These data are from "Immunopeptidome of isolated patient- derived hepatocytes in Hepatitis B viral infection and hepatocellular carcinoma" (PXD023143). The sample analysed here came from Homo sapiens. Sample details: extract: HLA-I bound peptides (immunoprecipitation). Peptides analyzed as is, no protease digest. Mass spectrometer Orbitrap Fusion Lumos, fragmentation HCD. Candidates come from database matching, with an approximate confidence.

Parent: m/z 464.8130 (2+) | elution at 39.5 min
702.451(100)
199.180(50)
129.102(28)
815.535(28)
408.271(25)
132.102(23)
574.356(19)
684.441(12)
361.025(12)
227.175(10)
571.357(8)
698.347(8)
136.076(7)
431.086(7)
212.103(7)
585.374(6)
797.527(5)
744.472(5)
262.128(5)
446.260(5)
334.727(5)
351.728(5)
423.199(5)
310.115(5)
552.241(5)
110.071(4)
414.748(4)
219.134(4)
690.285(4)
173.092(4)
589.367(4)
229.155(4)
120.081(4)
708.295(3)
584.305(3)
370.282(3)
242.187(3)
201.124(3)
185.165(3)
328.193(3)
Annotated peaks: 132.10 y1; 199.18 a2; 201.12 y2-H2O; 219.13 y2; 227.18 b2; 242.19 b4^2+; 351.73 y7^2+; 370.28 IKK internal; 408.27 y8^2+; 446.26 y5; 574.36 y6; 684.44 y7-H2O; 702.45 y7; 797.53 b8; 815.54 y8
Suggested sequence: IIKKLGGSL
Posterior probability: 60%
Alternatives: LLLKNKSL, 35%
The evidence is split between these peptides.
Measured neutral mass: 927.611 Da